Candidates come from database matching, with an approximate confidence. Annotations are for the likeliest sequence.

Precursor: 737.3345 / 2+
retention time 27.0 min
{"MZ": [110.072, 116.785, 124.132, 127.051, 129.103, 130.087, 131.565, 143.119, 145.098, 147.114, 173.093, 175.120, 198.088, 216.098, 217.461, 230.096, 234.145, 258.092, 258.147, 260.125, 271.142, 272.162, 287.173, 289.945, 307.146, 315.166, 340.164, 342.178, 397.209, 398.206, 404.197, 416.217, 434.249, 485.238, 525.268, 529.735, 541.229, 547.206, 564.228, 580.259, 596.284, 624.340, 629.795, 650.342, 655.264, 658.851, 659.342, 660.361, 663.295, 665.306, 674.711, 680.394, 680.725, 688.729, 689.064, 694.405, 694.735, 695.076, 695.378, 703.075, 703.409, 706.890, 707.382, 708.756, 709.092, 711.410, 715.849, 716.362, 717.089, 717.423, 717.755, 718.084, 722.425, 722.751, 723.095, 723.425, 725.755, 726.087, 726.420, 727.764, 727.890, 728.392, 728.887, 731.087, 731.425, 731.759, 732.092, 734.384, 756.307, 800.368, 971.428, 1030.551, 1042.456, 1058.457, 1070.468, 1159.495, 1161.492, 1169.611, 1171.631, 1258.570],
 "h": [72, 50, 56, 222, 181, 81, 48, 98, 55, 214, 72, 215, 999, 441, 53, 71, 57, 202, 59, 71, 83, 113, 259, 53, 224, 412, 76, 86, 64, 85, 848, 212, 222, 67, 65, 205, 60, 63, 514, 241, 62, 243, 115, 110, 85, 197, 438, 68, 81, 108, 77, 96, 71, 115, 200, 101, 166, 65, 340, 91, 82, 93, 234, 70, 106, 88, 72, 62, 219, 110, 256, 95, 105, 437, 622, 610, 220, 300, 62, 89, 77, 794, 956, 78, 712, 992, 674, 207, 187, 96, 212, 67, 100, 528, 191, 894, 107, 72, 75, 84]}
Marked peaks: 110.072 H immonium, 129.103 y1-H2O, 130.087 y1-NH3, 147.114 y1, 198.088 b2-H2O, 216.098 b2, 272.162 int(AVT), 287.173 a3, 307.146 y2, 315.166 b3, 398.206 b4-H2O, 404.197 y3, 416.217 b4, 485.238 b5-H2O, 529.735 y9^2, 547.206 y4-NH3, 564.228 y4, 580.259 y10^2, 629.795 y11^2, 655.264 b12-H2O^2, 663.295 y5, 665.306 y12^2, 800.368 y6, 971.428 y8, 1058.457 y9, 1070.468 b10, 1159.495 y10, 1258.570 y11
What it could be:
#1 (+43.01)-TAVTSGNHVC(+57.02)PC(+57.02)K, probability 99%
Modified residues: carbamylation on the N-terminus, carbamidomethylation on C10 and carbamidomethylation on C12; Mass error: +3.0 ppm; Matched intensity: 36%; Bonds covered: 11 of 12; Measured neutral mass: 1472.654 Da

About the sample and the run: Sample: Homo sapiens. Conditions of this sample: strain: U2OS; treatment: untreated; time: 0 h; extract: His10-SUMO-2 conjugate purification (denaturing). The enzyme used for digestion was trypsin. Frag. method: HCD.